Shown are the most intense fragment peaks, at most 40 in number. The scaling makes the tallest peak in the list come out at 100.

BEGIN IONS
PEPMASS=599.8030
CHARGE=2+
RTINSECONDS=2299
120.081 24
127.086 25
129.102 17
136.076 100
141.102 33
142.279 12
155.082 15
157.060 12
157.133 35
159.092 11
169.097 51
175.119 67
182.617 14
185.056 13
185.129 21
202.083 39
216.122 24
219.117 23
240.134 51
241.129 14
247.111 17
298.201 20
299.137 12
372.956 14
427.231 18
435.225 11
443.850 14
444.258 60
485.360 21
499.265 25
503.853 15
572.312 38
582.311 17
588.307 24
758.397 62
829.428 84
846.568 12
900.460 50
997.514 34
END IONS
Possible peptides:
1. SNPAAWQPTAR (very high, 99%)
Modifications: none | Matched intensity: 56% | Backbone bonds with an ion: 7 of 10 | Taxon: Salpingoeca rosetta | Precursor neutral mass: 1197.591 Da | Residues whose order the peaks leave open: S1-N2, P8-A10
Fragment annotation: 175.119 -> y1, 444.258 -> y4, 572.312 -> y5, 758.397 -> y6, 829.428 -> y7, 900.460 -> y8, 997.514 -> y9, 499.265 -> y9^2, 202.083 -> b2, 299.137 -> b3, 427.231 -> y4-NH3, 185.056 -> b2-NH3, 141.102 -> int. PA-CO, 169.097 -> int. PA, 240.134 -> int. PAA, 159.092 -> imm W

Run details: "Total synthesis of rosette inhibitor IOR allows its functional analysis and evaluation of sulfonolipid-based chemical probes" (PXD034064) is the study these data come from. Digestion protease: trypsin.